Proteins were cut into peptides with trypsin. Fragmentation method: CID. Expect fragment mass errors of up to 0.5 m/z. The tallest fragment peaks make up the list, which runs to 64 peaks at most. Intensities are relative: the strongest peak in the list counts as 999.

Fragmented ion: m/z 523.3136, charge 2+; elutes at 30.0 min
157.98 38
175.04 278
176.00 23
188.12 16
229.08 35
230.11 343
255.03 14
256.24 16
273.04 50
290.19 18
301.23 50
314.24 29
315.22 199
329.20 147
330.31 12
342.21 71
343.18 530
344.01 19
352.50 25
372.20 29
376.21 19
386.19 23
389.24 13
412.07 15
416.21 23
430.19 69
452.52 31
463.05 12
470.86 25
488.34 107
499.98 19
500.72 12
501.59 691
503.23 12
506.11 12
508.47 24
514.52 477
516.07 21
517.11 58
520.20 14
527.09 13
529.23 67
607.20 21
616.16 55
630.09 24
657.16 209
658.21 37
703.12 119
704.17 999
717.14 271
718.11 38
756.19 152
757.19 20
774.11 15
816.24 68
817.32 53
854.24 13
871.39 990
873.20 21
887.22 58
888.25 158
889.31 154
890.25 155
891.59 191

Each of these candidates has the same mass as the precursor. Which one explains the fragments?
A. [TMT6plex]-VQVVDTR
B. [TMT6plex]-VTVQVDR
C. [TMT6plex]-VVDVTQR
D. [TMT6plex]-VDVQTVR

Best fit: B

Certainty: 0.99
Peak assignments: [(157.98, "y1-NH3"), (175.04, "y1"), (273.04, "y2-NH3"), (301.23, "a1"), (329.20, "b1"), (372.20, "y3-NH3"), (430.19, "b2"), (514.52, "precursor-H2O++"), (517.11, "y4"), (529.23, "b3"), (616.16, "y5"), (657.16, "b4"), (658.21, "b4 M+1"), (717.14, "y6"), (718.11, "y6 M+1"), (756.19, "b5"), (757.19, "b5 M+1"), (871.39, "b6")]